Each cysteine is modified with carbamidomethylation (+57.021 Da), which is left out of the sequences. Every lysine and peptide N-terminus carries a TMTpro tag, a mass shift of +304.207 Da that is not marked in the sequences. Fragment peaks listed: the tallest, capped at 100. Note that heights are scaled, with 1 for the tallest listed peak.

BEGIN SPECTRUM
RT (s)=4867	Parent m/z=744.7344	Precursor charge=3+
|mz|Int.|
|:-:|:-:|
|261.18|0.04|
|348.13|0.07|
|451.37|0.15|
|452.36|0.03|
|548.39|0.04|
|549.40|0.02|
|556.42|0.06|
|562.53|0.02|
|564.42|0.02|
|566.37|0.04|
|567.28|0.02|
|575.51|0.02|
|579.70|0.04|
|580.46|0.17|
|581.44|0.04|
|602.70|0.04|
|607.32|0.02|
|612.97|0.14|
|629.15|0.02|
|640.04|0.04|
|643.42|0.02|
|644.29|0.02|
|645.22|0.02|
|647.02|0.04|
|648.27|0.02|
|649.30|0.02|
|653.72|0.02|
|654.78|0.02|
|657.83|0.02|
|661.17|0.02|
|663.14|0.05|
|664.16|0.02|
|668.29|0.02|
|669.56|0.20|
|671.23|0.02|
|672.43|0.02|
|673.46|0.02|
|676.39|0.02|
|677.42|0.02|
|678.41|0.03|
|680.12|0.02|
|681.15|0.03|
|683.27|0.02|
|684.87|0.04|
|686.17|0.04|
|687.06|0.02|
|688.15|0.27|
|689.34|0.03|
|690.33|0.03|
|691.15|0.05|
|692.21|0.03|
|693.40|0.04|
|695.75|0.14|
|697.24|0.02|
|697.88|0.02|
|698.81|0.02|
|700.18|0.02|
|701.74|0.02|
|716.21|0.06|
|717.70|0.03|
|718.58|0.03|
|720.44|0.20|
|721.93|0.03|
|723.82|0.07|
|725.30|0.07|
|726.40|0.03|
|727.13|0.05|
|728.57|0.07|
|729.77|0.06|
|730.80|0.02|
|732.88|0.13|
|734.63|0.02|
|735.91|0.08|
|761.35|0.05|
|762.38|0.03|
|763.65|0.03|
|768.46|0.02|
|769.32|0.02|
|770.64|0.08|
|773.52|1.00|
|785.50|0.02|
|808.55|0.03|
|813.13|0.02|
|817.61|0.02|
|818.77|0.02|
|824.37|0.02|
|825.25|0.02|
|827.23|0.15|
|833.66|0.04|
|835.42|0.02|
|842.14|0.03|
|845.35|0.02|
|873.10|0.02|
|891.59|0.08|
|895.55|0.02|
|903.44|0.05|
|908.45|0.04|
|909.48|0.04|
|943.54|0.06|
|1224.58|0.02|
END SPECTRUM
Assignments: y1 = 451.37 | y2 = 580.46 | y3 = 693.40 | y4 = 808.55 | y5 = 895.55 | b7²⁺ = 612.97 | b8²⁺ = 669.56 | b11²⁺ or y11-NH3²⁺ = 827.23 | y1 iso1 = 452.36 | y2 iso1 = 581.44
Leading candidate: EEYQQEILSDIEK
Reliability: good
Formula: C86[13C]14H160N18[15N]4O34 | Monoisotopic mass: 2231.1818 Da | Error: -0.2 ppm | Intensity explained: 18% | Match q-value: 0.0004 | Protein match: UDP-glucuronosyltransferase 1-2 (Ugt1a2, P70691) | Species: Mus musculus | Residues whose order the peaks leave open: E1-I7

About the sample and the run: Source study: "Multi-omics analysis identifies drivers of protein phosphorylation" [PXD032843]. Sample from Mus musculus. Sample conditions: strain: Collaborative Cross strains (mixed in multiplex); material: kidney; treatment: fasted 6 hours; extract: Fe-NTA phosphopeptide enrichment; multiplexed samples: male and female mice of 58 Collaborative Cross strains plus pooled reference. Digestion: trypsin. Fragmented by CID. The fragment scans are low resolution (about ±0.5 m/z).